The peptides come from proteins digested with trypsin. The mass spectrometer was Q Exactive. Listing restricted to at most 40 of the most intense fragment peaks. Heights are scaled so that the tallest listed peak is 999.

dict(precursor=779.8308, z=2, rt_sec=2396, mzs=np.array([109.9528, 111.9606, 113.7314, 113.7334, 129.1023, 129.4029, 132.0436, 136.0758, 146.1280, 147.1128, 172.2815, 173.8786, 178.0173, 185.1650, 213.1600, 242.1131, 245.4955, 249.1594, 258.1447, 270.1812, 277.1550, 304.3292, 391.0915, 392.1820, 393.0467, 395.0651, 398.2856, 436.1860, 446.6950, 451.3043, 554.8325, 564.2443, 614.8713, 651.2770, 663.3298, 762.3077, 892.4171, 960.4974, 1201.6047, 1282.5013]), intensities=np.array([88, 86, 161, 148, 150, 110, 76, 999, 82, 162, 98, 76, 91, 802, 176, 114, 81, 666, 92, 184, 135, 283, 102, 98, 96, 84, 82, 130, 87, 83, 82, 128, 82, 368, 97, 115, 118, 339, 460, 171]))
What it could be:
1. IYDC[+57.0215]DIQSGAC[+57.0215]EK [99%]
Theoretical neutral mass: 1557.6439 Da | Share of listed intensity explained: 45% | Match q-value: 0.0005 | Precursor neutral mass: 1557.647 Da | Order not shown by the fragments: I1-Y2, C4-D5, I6-Q7, G9-A10, C11-E12
Interpreted peaks:
y1: 147.11
y3: 436.19
y5: 564.24
y6: 651.28
y8: 892.42
y11: 1282.50
b2: 277.16
b3: 392.18
y1-H2O: 129.10
y2-H2O: 258.14
b6-H2O: 762.31
a2: 249.16
internal-DC[+57.0215]D: 391.09
immonium Y: 136.08